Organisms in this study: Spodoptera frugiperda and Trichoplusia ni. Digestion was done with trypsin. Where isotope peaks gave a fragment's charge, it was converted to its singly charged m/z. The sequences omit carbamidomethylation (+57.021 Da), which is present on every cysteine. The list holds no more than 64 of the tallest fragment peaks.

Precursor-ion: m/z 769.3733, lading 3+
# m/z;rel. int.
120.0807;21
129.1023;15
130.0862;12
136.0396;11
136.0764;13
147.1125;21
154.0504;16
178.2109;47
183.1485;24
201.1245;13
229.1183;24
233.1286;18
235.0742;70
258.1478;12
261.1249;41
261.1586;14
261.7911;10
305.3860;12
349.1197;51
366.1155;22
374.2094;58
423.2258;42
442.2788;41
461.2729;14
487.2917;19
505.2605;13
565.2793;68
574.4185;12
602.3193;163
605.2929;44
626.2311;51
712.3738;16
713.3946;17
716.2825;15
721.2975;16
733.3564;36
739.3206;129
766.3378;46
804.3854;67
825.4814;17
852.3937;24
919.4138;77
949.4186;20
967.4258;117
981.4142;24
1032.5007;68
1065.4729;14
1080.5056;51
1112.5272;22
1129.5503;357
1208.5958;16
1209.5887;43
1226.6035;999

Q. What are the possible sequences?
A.
1. SM(ox)MPYLLDLPPLDNNDNTVK 95%
2. SMM(ox)PYLLDLPPLDNNDNTVK 5%

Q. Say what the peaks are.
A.
147.1125 y1
461.2729 y4
804.3854 y7
919.4138 y8
1032.5007 y9
1129.5503 y10
565.2793 y10²⁺
1226.6035 y11
235.0742 b2
366.1155 b3
626.2311 b5
739.3206 b6
852.3937 b7
967.4258 b8
1080.5056 b9
129.1023 y1-H2O
130.0862 y1-NH3
1112.5272 y10-NH3
1208.5958 y11-H2O
605.2929 y11-NH3²⁺
949.4186 b8-H2O
201.1245 int(TV)
229.1183 int(LD)
233.1286 int(PY-CO)
261.1249 int(PY)
374.2094 int(PYL)
423.2258 int(DLPP)
487.2917 int(PYLL)
602.3193 int(PYLLD)
136.0764 imm. Y

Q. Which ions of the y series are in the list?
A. y1, y4, y7, y8, y9, y10 and y11.

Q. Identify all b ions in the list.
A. b2, b3, b5, b6, b7, b8 and b9.

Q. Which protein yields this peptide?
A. ATPase family AAA domain-containing protein 3A homolog (LOC113495539, A0A7E5VP72, Trichoplusia ni), residues 579 to 598.